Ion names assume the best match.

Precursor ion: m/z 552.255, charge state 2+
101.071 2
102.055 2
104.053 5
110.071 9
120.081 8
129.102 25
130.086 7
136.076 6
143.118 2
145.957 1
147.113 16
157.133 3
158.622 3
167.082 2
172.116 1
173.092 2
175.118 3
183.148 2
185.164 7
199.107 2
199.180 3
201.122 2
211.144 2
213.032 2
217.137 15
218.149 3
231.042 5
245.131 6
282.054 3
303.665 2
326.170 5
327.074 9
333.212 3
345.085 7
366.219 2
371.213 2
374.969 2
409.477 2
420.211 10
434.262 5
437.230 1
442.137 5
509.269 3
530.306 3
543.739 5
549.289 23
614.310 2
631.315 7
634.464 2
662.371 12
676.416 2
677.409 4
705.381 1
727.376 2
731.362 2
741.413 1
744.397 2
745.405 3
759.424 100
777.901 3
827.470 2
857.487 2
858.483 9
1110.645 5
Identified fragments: y1 +K 147.113, y3 +SV 333.212, y4 +T 434.262, y5 +D 549.289, y6 +L 662.371, y7 +P 759.424, b2 +C[Pyro-carbamidomethyl]S 231.042, b3 +N 345.085, b4 +P 442.137, y1-18 129.102, y1-17 130.086, y7-18 741.413, y7-18(2+) 371.213, b2-18 213.032, b3-18 327.074, precursor-17(2+) 543.739, PL-28 internal 183.148, PL internal 211.144, PLD internal 326.170
Peptide call: C[Pyro-carbamidomethyl]SNPLDTSVK
Assignment confidence: 0.75

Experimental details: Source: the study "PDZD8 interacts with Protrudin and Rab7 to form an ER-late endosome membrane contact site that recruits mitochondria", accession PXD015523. The sample originates from Homo sapiens. Sample conditions: strain: HCT116; material: cells; treatment: DSP crosslinking; extract: immunoprecipitation, on-bead tryptic digest. The peptides come from proteins digested with trypsin. Mass spectrometer used: Q Exactive Plus. The software merged each recognised isotope cluster into one peak at charge 1.